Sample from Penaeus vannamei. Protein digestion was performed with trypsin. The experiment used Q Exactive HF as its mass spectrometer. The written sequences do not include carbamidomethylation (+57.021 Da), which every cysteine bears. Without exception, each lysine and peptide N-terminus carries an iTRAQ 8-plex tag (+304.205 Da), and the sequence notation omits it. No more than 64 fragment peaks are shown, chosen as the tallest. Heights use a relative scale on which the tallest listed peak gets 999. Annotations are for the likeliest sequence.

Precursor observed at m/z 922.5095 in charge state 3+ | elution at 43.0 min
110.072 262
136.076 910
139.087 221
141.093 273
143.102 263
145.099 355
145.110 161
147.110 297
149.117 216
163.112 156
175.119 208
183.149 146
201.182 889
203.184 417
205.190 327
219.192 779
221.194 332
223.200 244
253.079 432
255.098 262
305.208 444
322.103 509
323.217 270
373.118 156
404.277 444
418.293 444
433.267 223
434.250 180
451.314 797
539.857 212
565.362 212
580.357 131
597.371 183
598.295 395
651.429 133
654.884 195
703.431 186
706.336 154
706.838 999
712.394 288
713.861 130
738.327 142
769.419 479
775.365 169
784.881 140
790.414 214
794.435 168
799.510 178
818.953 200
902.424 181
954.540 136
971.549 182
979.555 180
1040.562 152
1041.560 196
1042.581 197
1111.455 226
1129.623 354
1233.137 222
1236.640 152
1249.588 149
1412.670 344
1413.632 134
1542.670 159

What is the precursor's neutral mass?
Subtract 1.00728 from the m/z and multiply the result by 3: 2764.507 Da.

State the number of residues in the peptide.
20 residues long.

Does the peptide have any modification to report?
Negative.

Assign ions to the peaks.
y7 (799.510); y9 (971.549); y10 (1042.581); y11 (1129.623); b1 (418.293); b4^2 (539.857); b5^2 (597.371); b6^2 (654.884); b7^2 (712.394); b8^2 (769.419); b9^2 (818.953); b14^2 (1040.562)

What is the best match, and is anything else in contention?
IKLDDDDNVSAGDLTRPLVT [99%]